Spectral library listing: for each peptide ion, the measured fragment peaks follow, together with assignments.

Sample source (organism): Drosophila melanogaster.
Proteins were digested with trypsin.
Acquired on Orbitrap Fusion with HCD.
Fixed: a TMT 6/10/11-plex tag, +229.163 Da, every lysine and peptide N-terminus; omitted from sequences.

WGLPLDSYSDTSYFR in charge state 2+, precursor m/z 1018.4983
[120.081,0.067](imm. F) [136.075,0.175](imm. Y) [158.092,0.061](y1-17)
[173.149,0.067] [175.118,0.254](y1) [176.159,0.107]
[183.149,0.079](int LP-28) [186.152,0.072] [188.159,0.068]
[190.097,0.045] [211.143,0.047](int LP) [229.166,0.049]
[230.113,0.207] [230.169,1.000](whole tag) [284.138,0.046]
[305.160,0.145](y2-17) [322.186,0.064](y2) [326.170,0.151](int PLD)
[388.253,0.204](a1) [413.202,0.049](int PLDS) [416.248,0.368](b1)
[425.264,0.082] [445.274,0.076](a2) [468.222,0.064](y3-17)
[473.269,0.964](b2) [485.249,0.050](y3) [525.322,0.069]
[558.358,0.586](a3) [560.840,0.118] [572.281,0.089](y4)
[586.353,0.845](b3) [609.366,0.088] [629.302,0.073]
[655.318,0.065](y5-18) [673.328,0.991](y5) [688.409,0.050]
[766.926,0.082] [778.322,0.069] [796.491,0.087](b5)
[830.955,0.057] [849.521,0.098] [875.386,0.059](y7)
[911.517,0.299](b6) [962.602,0.045] [998.549,0.092](b7)
[1038.450,0.071](y8) [1049.635,0.117] [1081.454,0.051]
[1092.675,0.061] [1102.667,0.045] [1107.469,0.112](y9-18)
[1120.672,0.176] [1125.481,0.815](y9) [1161.611,0.058](b8)
[1240.508,0.129](y10) [1353.588,0.063](y11) [1363.668,0.084](b10)
[1432.633,0.062](y12-18) [1450.643,0.533](y12) [1563.725,0.047](y13)
[1620.749,0.200](y14) [1806.827,0.057] [1877.862,0.048]
[1878.863,0.122]
Match confidence: very high, 99%

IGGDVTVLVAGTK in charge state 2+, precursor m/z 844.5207
[173.149,0.028] [175.156,0.025] [176.159,0.054]
[186.153,0.028] [188.159,0.043] [229.166,0.025]
[230.170,1.000](whole tag) [315.259,0.246](a1) [343.253,0.257](b1)
[376.275,0.298](y1) [377.237,0.029] [400.275,0.094](b2)
[412.181,0.027] [427.251,0.022] [429.301,0.022](a3)
[430.192,0.021] [457.296,0.062](b3) [475.307,0.042]
[477.322,0.135](y2) [500.338,0.048] [511.250,0.043]
[529.261,0.027] [534.344,0.415](y3) [571.320,0.030]
[572.323,0.781](b4) [605.381,0.519](y4) [624.334,0.030]
[638.333,0.025] [642.344,0.036] [643.396,0.053](a5)
[653.349,0.028] [671.391,0.221](b5) [704.449,0.299](y5)
[728.412,0.064] [728.449,0.026] [730.429,0.049]
[744.444,0.046](a6) [754.428,0.083](b6-18) [772.439,0.415](b6)
[817.533,0.314](y6) [822.507,0.061] [827.481,0.049]
[835.516,0.079](parent-18(2+)) [853.497,0.100](b7-18) [871.507,0.463](b7)
[916.602,0.124](y7) [956.596,0.040](a8) [983.588,0.021]
[984.591,0.539](b8) [1017.648,0.166](y8) [1055.664,0.034](a9)
[1083.659,0.320](b9) [1116.717,0.169](y9) [1154.696,0.169](b10)
[1211.717,0.052](b11) [1288.764,0.028](y11) [1312.765,0.029](b12)
[1330.776,0.024] [1345.786,0.148](y12) [1458.870,0.043]
[1512.893,0.031] [1529.906,0.089] [1530.906,0.197]
[1532.914,0.143]
Match confidence: very high, 99%

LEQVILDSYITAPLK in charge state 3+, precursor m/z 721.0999
[120.081,0.083] [136.076,0.359](imm. Y) [136.078,0.023]
[183.149,0.035](int PL-28) [197.128,0.051](int IT-18) [203.066,0.020](int DS)
[211.144,0.018](int PL) [215.139,0.021](int IT) [223.107,0.033](int SY-28)
[229.118,0.041](int LD) [230.170,0.178](whole tag) [249.160,0.022]
[251.102,0.018](int SY) [293.709,0.108](y3(2+)) [298.139,0.089](int LDS-18)
[300.681,0.027] [316.150,0.027](int LDS) [342.202,0.033](int ILD)
[343.254,0.036](b1) [345.197,0.040] [350.215,0.073]
[360.191,0.044] [376.275,0.407](y1) [376.286,0.018]
[406.757,0.121] [433.297,0.102] [463.298,0.029]
[472.296,0.063](b2) [489.359,0.149](y2) [499.344,0.023]
[562.338,0.071] [564.329,0.017] [572.361,0.026](a3)
[585.410,0.016] [586.355,0.020] [586.412,1.000](y3)
[586.433,0.040] [600.355,0.293](b3) [657.449,0.203](y4)
[671.429,0.054](a4) [699.423,0.678](b4) [709.407,0.059]
[758.497,0.276](y5) [759.387,0.023] [775.382,0.047]
[784.512,0.022](a5) [812.507,0.526](b5) [845.408,0.019]
[846.417,0.021] [862.412,0.048] [871.581,0.066](y6)
[925.590,0.119](b6) [1000.530,0.024] [1040.617,0.160](b7)
[1109.639,0.214](b8-18) [1127.651,0.132](b8) [1128.652,0.136](b8 iso1)
[1244.705,0.019] [1262.715,0.020](a9) [1263.721,0.025](a9 iso1)
[1272.704,0.054](b9-18) [1273.703,0.056](b9-18 iso1) [1290.711,0.032](b9)
[1291.714,0.038](b9 iso1)
Match confidence: very high, 99%

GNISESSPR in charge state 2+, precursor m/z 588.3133
[136.075,0.156] [158.092,0.192](y1-17) [175.119,0.720](y1)
[176.159,0.091] [188.159,0.087] [207.112,0.153]
[226.118,0.102] [230.170,1.000](whole tag) [235.107,0.092]
[240.097,0.073] [248.180,0.599] [255.145,0.439](y2-17)
[272.135,0.073] [272.171,0.198](y2) [287.191,0.101](b1)
[288.202,0.094] [317.201,0.183] [346.182,0.311]
[358.227,0.091] [376.275,0.286] [401.233,0.169](b2)
[429.301,0.072] [438.260,0.079] [446.234,0.358](y4)
[457.296,0.447] [461.209,0.164] [486.322,0.136](a3)
[489.276,0.092] [514.317,0.170](b3) [518.267,0.083]
[556.825,0.279] [570.295,0.099] [571.294,0.431]
[573.307,0.175] [576.237,0.079] [579.308,0.181](parent-18(2+))
[579.802,0.152](parent-17(2+)) [601.349,0.184](b4) [648.387,0.073]
[654.412,0.097] [662.309,0.116](y6) [682.407,0.345]
[684.378,0.081] [687.350,0.133] [702.397,0.115](a5)
[705.278,0.143] [730.392,0.372](b5) [767.496,0.114]
[774.380,0.121] [795.491,0.164] [799.413,0.090](b6-18)
[816.310,0.105] [817.423,0.242](b6) [833.337,0.192]
[859.425,0.229] [865.473,0.078] [876.461,0.169](a7)
[886.445,0.110](b7-18) [904.456,0.214](b7) [946.456,0.196]
[970.396,0.154] [1017.493,0.430] [1018.493,0.704]
[1020.501,0.697]
Match confidence: very high, 99%